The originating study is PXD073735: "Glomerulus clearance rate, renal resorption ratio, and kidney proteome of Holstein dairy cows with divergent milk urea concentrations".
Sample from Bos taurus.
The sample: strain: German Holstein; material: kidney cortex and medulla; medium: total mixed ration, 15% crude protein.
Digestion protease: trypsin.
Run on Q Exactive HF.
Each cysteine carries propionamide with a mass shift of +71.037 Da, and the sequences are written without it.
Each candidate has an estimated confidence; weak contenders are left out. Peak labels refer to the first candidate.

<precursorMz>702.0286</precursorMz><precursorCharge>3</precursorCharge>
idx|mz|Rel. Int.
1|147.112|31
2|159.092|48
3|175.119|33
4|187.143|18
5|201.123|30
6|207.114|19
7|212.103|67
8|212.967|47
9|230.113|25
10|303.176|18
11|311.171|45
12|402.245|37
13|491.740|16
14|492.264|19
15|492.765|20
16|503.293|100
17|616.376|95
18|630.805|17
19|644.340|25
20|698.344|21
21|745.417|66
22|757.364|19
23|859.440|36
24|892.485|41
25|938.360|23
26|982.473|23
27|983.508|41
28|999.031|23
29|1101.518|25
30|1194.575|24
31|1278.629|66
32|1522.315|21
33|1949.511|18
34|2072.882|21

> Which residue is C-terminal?
Arginine, written R.

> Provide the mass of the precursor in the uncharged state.
2103.064 Da, found by subtracting 1.00728 from the m/z and multiplying the difference by 3.

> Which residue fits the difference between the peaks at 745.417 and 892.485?
They sit 147.068 apart, and that matches phenylalanine (F) (residue mass 147.068).

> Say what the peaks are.
175.12 → y1
201.12 → internal-TV
212.10 → internal-PN
303.18 → y2
311.17 → internal-PNV
402.25 → y3
503.29 → y4
616.38 → y5
698.34 → b6
745.42 → y6
892.49 → y7
1194.58 → b11-H2O
1278.63 → y11

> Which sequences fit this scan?
#1 [Gln->pyro-Glu]-QYLPNVKPDSSFELTVQR (confidence 99%)

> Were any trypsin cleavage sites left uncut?
The peptide contains none.

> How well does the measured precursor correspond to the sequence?
Compared with the calculated m/z (702.0285), the error amounts to +0.1 ppm.